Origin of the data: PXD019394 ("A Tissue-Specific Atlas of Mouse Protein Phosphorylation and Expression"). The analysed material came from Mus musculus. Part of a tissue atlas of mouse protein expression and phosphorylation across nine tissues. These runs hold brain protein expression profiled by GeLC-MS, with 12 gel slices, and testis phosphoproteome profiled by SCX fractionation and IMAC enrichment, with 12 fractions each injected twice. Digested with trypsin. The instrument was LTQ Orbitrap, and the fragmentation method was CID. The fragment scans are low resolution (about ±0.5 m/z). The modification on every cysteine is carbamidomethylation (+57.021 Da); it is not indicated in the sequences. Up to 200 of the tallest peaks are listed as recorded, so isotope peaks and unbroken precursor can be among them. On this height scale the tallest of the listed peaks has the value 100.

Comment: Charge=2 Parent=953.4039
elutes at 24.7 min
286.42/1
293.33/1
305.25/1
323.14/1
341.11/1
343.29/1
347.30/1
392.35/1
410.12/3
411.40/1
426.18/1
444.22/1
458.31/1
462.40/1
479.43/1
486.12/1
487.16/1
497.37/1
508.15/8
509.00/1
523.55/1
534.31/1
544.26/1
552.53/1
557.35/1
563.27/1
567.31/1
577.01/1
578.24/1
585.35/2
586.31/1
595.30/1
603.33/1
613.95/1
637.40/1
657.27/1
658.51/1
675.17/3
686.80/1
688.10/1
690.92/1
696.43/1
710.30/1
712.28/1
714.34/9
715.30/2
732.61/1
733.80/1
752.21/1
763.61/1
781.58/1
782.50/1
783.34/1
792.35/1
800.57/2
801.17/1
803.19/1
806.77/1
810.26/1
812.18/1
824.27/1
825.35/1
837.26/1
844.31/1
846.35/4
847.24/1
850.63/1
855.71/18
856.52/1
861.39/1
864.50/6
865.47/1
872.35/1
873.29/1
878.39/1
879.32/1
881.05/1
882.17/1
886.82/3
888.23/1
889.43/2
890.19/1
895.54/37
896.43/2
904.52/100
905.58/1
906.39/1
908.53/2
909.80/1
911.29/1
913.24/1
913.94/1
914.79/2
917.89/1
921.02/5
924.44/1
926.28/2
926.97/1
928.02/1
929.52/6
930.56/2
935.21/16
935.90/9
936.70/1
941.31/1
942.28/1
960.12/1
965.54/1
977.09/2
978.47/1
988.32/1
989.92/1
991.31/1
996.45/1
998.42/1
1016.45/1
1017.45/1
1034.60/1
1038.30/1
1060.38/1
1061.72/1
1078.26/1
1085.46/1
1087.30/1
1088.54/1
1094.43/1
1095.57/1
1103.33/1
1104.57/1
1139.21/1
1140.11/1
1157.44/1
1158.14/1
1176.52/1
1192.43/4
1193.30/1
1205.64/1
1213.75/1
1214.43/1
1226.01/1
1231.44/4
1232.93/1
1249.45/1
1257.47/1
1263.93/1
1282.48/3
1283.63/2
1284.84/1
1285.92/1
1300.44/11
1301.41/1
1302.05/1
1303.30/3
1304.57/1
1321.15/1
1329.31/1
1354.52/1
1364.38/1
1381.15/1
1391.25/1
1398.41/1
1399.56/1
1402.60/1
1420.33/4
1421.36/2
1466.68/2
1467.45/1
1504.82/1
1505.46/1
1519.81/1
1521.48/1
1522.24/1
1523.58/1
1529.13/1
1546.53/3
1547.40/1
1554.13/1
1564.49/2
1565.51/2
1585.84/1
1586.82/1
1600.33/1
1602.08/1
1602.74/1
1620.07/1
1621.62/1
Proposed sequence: RETVVESQSSQS(+79.97)PS(+79.97)PK 0.95
Formula: C71H122N22O35P2
Explained intensity: 46%
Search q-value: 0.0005
Organism: Mus musculus
Order not fixed by the main ion series: R1-V4, V5-E6, S7-Q8, S9-Q11, P13-K16
Fragment annotation: 508.15 y4, 675.17 y5, 977.09 y8, 1192.43 y10, 1420.33 y12, 714.34 b6, 929.52 b8, 1231.44 b11, 410.12 y4-H3PO4, 1303.30 y11-H2O, 1300.44 b12-H3PO4, 904.52 precursor-H3PO4++, 509.00 y4 M+1, 715.30 b6 M+1, 930.56 b8 M+1, 1193.30 y10 M+1, 1301.41 b12-H3PO4 M+1, 1421.36 y12 M+1